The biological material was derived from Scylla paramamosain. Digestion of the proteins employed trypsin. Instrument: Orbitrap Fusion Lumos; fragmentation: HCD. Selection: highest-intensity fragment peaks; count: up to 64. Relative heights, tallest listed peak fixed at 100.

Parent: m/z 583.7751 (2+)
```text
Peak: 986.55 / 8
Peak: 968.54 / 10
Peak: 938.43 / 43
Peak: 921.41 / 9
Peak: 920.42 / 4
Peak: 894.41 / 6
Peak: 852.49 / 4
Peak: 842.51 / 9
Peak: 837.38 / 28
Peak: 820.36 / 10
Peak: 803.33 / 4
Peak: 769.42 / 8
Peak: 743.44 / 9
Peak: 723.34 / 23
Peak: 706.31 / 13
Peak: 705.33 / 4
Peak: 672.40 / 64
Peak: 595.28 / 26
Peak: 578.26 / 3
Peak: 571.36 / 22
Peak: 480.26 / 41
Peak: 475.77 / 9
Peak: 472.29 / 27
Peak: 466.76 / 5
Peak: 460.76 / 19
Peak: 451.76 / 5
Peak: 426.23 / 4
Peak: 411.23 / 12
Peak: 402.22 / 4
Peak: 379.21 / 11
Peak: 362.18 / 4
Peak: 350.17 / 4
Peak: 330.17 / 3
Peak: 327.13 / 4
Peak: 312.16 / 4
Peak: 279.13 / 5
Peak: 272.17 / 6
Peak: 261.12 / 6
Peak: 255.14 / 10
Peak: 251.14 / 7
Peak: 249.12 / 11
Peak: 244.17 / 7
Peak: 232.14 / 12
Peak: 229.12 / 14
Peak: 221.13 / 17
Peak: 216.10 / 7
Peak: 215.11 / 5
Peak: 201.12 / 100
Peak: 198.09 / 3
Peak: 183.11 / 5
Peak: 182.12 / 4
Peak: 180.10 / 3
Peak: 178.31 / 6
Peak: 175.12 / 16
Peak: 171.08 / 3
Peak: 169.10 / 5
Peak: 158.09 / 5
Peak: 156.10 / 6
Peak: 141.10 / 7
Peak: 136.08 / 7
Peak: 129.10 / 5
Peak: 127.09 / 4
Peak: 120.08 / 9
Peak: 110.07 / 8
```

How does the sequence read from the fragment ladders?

The 2+ precursor at m/z 583.7751 corresponds to a neutral mass of 1165.536 Da.

Stepping through the y ions from the C-terminus, beginning from water plus a proton (19.018):
y1 175.12: +156.10 = R
y2 232.14: +57.02 = G
y3 379.21: +147.07 = F
y4 480.26: +101.05 = T
y5 595.28: +115.02 = D
y6 723.34: +128.06 = Q
y7 837.38: +114.04 = N
y8 938.43: +101.05 = T
How far from the last y ion to MH+? 228.11 = a gap (could be D + L/I, or E + V, or M + P, in either order)

Series: b; read from: N-terminus; start: a proton (1.007):
b2 229.12: +228.11 = a gap (could be D + L/I, or E + V, or M + P, in either order)
b3 330.17: +101.05 = T

The steps fix {228.11}TNQDTFGR, where a mass stands for residues that they leave open.

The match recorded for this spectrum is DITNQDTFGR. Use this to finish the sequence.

228.11 = DI (calculated 228.111)
Whole peptide: calculated 1165.536 Da, measured 1165.536.

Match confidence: 0.99
Fragment assignments: 175.12: y(1) | 232.14: y(2) | 379.21: y(3) | 480.26: y(4) | 595.28: y(5) | 723.34: y(6) | 837.38: y(7) | 938.43: y(8) | 229.12: b(2) | 330.17: b(3) | 158.09: y(1)-17 | 215.11: y(2)-17 | 362.18: y(3)-17 | 578.26: y(5)-17 | 705.33: y(6)-18 | 706.31: y(6)-17 | 820.36: y(7)-17 | 920.42: y(8)-18 | 921.41: y(8)-17 | 312.16: b(3)-18 | 201.12: a(2) | 198.09: internal-TN-18 | 216.10: internal-TN | 221.13: internal-TF-28 | 249.12: internal-TF | 120.08: imm F